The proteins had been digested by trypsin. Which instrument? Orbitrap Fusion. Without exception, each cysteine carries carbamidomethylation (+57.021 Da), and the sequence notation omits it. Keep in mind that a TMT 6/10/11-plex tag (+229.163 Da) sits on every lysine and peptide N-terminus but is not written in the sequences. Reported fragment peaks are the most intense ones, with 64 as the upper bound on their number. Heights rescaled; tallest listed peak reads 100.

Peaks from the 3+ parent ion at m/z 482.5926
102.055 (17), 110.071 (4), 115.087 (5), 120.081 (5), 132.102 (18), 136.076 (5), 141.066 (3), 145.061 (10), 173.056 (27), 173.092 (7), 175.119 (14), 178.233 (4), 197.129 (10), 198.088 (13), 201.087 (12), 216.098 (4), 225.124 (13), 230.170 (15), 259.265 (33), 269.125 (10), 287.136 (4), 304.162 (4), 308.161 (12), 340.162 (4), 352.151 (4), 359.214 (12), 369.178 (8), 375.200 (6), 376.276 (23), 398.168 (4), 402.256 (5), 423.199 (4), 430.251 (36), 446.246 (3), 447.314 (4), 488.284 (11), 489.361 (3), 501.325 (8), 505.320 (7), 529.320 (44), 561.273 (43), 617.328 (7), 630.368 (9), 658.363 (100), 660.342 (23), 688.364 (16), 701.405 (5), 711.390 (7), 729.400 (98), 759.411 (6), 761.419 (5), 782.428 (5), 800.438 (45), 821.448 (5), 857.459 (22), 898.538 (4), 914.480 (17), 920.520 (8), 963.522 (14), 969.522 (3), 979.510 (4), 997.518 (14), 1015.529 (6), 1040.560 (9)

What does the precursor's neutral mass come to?
In daltons, 1444.756, from (m/z − 1.00728) × 3.

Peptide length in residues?
A total of 13 residues.

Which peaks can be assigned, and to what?
132.102 y1, 359.214 b1, 430.251 b2, 529.320 b3, 658.363 b4, 729.400 b5, 800.438 b6, 857.459 b7, 914.480 b8, 1015.529 b9, 711.390 b5-H2O, 782.428 b6-H2O, 997.518 b9-H2O, 402.256 a2, 501.325 a3, 630.368 a4, 701.405 a5, 173.092 internal-TA, 198.088 internal-GGT-H2O, 201.087 internal-EA, 216.098 internal-GGT, 287.136 internal-AGGT, 102.055 Imm-E, 230.170 tag ion

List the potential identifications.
{"EAVEAAGGTAEVI": "99%"}
Probable co-eluting peptide: TDDVVAEIAER, charge 3, m/z 482.92; its peaks: 175.119 y1, 304.162 y2, 375.200 y3, 446.246 b2, 488.284 y4, 561.273 b3, 617.328 y5, 660.342 b4, 688.364 y6, 759.411 b5